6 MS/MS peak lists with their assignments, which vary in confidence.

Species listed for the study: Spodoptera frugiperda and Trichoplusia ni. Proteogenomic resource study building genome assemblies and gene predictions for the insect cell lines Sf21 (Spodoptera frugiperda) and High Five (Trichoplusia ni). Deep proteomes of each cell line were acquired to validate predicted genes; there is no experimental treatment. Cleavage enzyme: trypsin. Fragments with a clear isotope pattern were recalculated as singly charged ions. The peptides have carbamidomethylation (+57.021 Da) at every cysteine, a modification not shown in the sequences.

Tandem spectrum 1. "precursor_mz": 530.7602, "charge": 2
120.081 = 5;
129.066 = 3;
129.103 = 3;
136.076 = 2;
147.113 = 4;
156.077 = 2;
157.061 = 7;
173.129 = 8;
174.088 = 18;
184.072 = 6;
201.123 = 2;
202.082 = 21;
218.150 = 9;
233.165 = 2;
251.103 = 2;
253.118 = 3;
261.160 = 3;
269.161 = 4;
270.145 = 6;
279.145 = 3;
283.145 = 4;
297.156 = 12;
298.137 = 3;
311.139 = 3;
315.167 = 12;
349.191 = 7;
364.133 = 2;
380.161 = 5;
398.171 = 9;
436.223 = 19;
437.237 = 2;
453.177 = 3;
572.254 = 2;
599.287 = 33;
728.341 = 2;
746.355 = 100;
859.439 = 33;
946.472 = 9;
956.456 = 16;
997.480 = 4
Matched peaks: 147.11: y_1 +K; 218.15: y_2 +A; 349.19: y_3 +M; 436.22: y_4 +S; 599.29: y_5 +Y; 746.36: y_6 +F; 859.44: y_7 +I; 946.47: y_8 +S; 202.08: b_2 +NS; 315.17: b_3 +I; 129.10: y_1-H2O; 201.12: y_2-NH3; 728.34: y_6-H2O; 184.07: b_2-H2O; 297.16: b_3-H2O; 298.14: b_3-NH3; 174.09: a_2; 233.17: IF-CO internal; 251.10: YS internal; 261.16: IF internal; 283.15: FY-CO internal; 311.14: FY internal; 380.16: FYS-H2O internal; 398.17: FYS internal; 120.08: imm. F; 136.08: imm. Y
Hits:
- NSIFYSMAK, 0.50
- NSLFYSMAK, 0.50

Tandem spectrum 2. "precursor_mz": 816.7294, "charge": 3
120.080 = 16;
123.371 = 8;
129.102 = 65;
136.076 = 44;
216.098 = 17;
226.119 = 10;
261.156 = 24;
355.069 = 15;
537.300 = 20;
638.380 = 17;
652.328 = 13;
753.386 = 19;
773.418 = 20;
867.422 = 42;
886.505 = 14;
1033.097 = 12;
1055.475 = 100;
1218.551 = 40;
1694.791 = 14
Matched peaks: 261.16: y_2 +NK; 537.30: y_4 +YL; 652.33: y_5 +D; 753.39: y_6 +T; 867.42: y_7 +N; 1055.48: y_9 +GM; 1218.55: y_10 +Y; 773.42: b_7; 886.51: b_8 +I; 129.10: y_1-H2O; 216.10: QS internal; 120.08: imm. F; 136.08: imm. Y
Hits:
- FTKPLEGIQSEYGMNTDYLNK, 0.90
Calculated mass: 2447.1679 Da
Protein's organism: Trichoplusia ni

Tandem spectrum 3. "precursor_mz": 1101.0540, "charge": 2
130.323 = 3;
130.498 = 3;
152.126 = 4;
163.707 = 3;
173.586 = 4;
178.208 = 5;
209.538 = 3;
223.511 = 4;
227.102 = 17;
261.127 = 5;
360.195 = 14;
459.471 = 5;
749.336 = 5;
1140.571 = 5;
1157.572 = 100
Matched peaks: 749.34: y_7; 1157.57: y_11; 360.20: b_3 +VLM(ox); 261.13: LM(ox) internal
Hits:
- VLM(ox)LTLQNDPPTLDTGAEEK, 0.60

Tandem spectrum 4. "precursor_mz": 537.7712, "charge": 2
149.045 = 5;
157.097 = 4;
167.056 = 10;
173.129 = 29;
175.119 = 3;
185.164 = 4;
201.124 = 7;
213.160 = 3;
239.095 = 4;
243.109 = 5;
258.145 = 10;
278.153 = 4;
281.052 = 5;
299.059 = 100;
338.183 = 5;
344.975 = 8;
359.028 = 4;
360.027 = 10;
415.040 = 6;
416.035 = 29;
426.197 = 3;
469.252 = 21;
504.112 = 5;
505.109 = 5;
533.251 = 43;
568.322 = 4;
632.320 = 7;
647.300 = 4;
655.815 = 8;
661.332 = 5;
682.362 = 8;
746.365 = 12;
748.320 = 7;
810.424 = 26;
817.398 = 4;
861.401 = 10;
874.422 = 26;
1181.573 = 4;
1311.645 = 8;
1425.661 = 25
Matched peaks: 175.12: y_1 +R; 533.25: y_4 +PNM(ox); 632.32: y_5 +V; 746.37: y_6 +N; 817.40: y_7 +A; 874.42: y_8 +G; 201.12: b_2 +SL; 258.15: b_3 +G; 469.25: y_4-CH4SO; 568.32: y_5-CH4SO; 682.36: y_6-CH4SO; 810.42: y_8-CH4SO; 426.20: b_5-NH3; 173.13: a_2; 243.11: GAN internal
Hits:
- SLGANVPNM(ox)R, 0.99
Calculated mass: 1073.5288 Da
Protein's organism: Trichoplusia ni

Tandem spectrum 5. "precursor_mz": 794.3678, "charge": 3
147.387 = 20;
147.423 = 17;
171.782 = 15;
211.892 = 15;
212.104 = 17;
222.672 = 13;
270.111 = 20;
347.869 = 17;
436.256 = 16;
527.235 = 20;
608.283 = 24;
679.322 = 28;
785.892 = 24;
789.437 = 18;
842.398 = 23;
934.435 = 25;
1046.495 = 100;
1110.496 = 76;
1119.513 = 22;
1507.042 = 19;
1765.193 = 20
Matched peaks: 608.28: y_5; 679.32: y_6 +A; 842.40: y_7 +Y; 527.24: y_9^2 +PN; 1110.50: y_10 +G; 270.11: b_3 +DGP
Hits:
- DGPVAQM(ox)TVQDLGPNYANM(ox)TAR, 0.90
Calculated mass: 2380.0787 Da
Protein's organism: Trichoplusia ni

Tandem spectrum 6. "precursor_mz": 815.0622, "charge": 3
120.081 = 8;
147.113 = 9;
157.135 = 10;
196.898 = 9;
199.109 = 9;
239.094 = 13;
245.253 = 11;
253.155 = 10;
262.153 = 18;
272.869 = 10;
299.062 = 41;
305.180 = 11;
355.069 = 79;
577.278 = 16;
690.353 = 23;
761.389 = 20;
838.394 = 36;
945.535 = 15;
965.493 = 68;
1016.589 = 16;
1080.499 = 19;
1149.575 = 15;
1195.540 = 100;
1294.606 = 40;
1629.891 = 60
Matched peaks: 262.15: y_2 +SR; 577.28: y_4 +WE; 690.35: y_5 +L; 761.39: y_6 +A; 965.49: y_8 +GF; 1080.50: y_9 +D; 1195.54: y_10 +D; 1294.61: y_11 +V; 838.39: b_7; 1149.58: b_10 +PTI; 199.11: PT internal; 120.08: imm. F
Hits:
- M(ox)NPQHTIPTIVDDGFALWESR, 0.90
Calculated mass: 2442.1638 Da